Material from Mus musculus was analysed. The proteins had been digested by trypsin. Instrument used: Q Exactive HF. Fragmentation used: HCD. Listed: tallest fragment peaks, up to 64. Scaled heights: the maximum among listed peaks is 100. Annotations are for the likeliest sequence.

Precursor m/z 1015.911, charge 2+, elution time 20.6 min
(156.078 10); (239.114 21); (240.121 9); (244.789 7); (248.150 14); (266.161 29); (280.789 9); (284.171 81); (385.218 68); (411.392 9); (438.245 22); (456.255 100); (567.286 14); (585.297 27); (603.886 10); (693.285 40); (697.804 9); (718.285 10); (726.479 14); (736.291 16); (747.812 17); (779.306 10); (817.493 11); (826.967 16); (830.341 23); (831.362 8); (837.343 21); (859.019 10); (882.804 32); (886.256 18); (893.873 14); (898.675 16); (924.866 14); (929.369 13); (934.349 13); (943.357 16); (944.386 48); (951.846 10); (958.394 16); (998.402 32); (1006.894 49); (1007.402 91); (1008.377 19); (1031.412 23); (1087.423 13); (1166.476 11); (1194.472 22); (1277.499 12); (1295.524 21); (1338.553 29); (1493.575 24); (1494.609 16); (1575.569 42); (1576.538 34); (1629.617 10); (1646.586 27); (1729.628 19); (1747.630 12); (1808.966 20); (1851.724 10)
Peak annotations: 284.171 is y2+, 385.218 is y3+, 456.255 is y4+, 585.297 is y5+, 736.291 is y6+, 837.343 is y7+, 1087.423 is y9+, 1338.553 is y11+, 747.812 is y12++, 893.873 is y14++, 958.394 is y15++, 693.285 is b5+, 830.341 is b6+, 944.386 is b7+, 1031.412 is b8+, 1194.472 is b9+, 1295.524 is b10+, 1575.569 is b12+, 1646.586 is b13+, 1747.630 is b14+, 266.161 is y2-H2O+, 438.245 is y4-H2O+, 567.286 is y5-H2O+, 718.285 is y6-H2O+, 1277.499 is b10-H2O+, 1729.628 is b14-H2O+, 934.349 is b15-NH3++, 1166.476 is a9+, 1006.894 is p-H2O++, 1007.402 is p-NH3++, 239.114 is TH internal
Possible identities:
- DEYERHNSYTC(+47.98)EATHK | 90%
Monoisotopic mass: 2029.8072 Da
Intensity explained: 69%
Backbone bonds with an ion: 13 of 15
Order taken from the database: Y3-E4, H15-K16